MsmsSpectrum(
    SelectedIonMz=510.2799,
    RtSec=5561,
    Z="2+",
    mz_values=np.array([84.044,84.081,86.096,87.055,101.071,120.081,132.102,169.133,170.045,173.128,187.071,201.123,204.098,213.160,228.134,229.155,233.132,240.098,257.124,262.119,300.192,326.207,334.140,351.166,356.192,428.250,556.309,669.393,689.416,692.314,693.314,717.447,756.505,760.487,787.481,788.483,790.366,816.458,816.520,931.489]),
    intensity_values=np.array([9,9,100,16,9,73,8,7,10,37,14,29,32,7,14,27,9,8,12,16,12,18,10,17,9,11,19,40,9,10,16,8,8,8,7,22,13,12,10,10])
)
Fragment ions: 204.098 y2 +NA, 351.166 y3 +F, 201.123 b2 +SL, 300.192 b3 +V, 428.250 b4 +Q, 556.309 b5 +Q, 669.393 b6 +I, 816.458 b7 +F, 187.071 y2-NH3, 334.140 y3-NH3, 173.128 a2, 213.160 int(LV), 228.134 int(VQ), 257.124 int(QQ), 262.119 int(FN), 356.192 int(VQQ), 84.044 imm(Q-NH3), 86.096 imm(L/I), 87.055 imm(N), 101.071 imm(Q), 120.081 imm(F)
Putative peptide: SLVQQIFNA
How sure: confident, 99%
PTMs: none | Elemental formula: C46H74N12O14 | Precursor mass error: +0.5 ppm | Intensity explained: 70% | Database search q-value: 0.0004 | Precursor neutral mass: 1018.545 Da | Order taken from the database: S1-L2, N8-A9

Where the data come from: Source species: Homo sapiens. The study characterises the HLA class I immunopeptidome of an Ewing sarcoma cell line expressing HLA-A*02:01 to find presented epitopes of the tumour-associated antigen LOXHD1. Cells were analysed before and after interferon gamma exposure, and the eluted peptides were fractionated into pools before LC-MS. Experimental condition: run type: fraction series; strain: SK-N-MC expressing HLA-A*02:01; material: cells; health: Ewing sarcoma; treatment: interferon gamma; dose: 100 IU/mL; time: 24 h; extract: HLA class I peptides (bb7.2 immunoprecipitation); fraction: 10. The workflow contained no protease digestion step. Recorded with HCD fragmentation (instrument: Orbitrap Fusion).